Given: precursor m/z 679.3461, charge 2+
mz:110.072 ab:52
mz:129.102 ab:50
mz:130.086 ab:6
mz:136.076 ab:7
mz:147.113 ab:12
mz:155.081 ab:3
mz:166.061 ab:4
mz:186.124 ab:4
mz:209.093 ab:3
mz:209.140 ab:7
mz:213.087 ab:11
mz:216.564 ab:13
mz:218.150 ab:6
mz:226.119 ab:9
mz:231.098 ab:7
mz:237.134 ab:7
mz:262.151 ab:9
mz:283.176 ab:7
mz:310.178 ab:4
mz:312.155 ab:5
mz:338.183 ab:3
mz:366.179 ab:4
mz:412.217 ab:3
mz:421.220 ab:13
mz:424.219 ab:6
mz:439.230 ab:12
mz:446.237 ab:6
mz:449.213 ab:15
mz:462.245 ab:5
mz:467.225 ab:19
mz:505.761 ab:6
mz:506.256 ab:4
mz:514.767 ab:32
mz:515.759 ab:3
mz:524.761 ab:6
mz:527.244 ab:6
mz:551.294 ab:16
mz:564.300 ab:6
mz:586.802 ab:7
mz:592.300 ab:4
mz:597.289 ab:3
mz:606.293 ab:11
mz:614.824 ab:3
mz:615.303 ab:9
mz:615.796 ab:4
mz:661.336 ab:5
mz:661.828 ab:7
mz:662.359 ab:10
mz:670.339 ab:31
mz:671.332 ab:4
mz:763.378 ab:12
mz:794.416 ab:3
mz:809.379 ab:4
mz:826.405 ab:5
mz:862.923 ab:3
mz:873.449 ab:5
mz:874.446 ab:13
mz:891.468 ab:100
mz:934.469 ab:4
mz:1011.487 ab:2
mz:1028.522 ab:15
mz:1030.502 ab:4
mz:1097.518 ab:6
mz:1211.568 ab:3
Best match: ETVHPVRDNYK (very strong, 99%)
Chemical formula: C59H92N18O19
Explained intensity: 72%
Backbone bonds with an ion: 8 of 10
Protein: HECT domain E3 ubiquitin protein ligase 4 (Hectd4, E9Q2E4)
Species: Mus musculus
Cleavage: one end was not made by the enzyme
Peak assignments:
mz:110.072 ab:52 immonium H
mz:129.102 ab:50 y1-18
mz:130.086 ab:6 y1-17
mz:136.076 ab:7 immonium Y
mz:147.113 ab:12 y1
mz:155.081 ab:3 none
mz:166.061 ab:4 none
mz:186.124 ab:4 none
mz:209.093 ab:3 none
mz:209.140 ab:7 int VH-28
mz:213.087 ab:11 b2-18
mz:216.564 ab:13 none
mz:218.150 ab:6 none
mz:226.119 ab:9 none
mz:231.098 ab:7 b2
mz:237.134 ab:7 int VH
mz:262.151 ab:9 none
mz:283.176 ab:7 none
mz:310.178 ab:4 y2
mz:312.155 ab:5 b3-18
mz:338.183 ab:3 int TVH
mz:366.179 ab:4 none
mz:412.217 ab:3 none
mz:421.220 ab:13 none
mz:424.219 ab:6 y3
mz:439.230 ab:12 a4
mz:446.237 ab:6 y7^2
mz:449.213 ab:15 b4-18
mz:462.245 ab:5 none
mz:467.225 ab:19 b4
mz:505.761 ab:6 y8-18^2
mz:506.256 ab:4 y8-17^2
mz:514.767 ab:32 y8^2
mz:515.759 ab:3 b9-18^2
mz:524.761 ab:6 b9^2
mz:527.244 ab:6 none
mz:551.294 ab:16 none
mz:564.300 ab:6 y9^2
mz:586.802 ab:7 none
mz:592.300 ab:4 none
mz:597.289 ab:3 b10-18^2
mz:606.293 ab:11 b10^2
mz:614.824 ab:3 y10^2
mz:615.303 ab:9 none
mz:615.796 ab:4 none
mz:661.336 ab:5 none
mz:661.828 ab:7 none
mz:662.359 ab:10 none
mz:670.339 ab:31 precursor-18^2
mz:671.332 ab:4 none
mz:763.378 ab:12 none
mz:794.416 ab:3 y6
mz:809.379 ab:4 none
mz:826.405 ab:5 none
mz:862.923 ab:3 none
mz:873.449 ab:5 y7-18
mz:874.446 ab:13 y7-17
mz:891.468 ab:100 y7
mz:934.469 ab:4 b8
mz:1011.487 ab:2 none
mz:1028.522 ab:15 y8
mz:1030.502 ab:4 b9-18
mz:1097.518 ab:6 none
mz:1211.568 ab:3 b10

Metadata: Material from Mus musculus was analysed. Conditions of this sample: strain: NRAS-mutated mouse melanoma cells; material: cultured melanoma cells; medium: HAM F-12 with 10% fetal bovine serum; extract: anti-ARAF immunoprecipitation, on-bead tryptic digest. Proteolytic enzyme: trypsin. MS/MS on Q Exactive HF-X, fragmentation by HCD.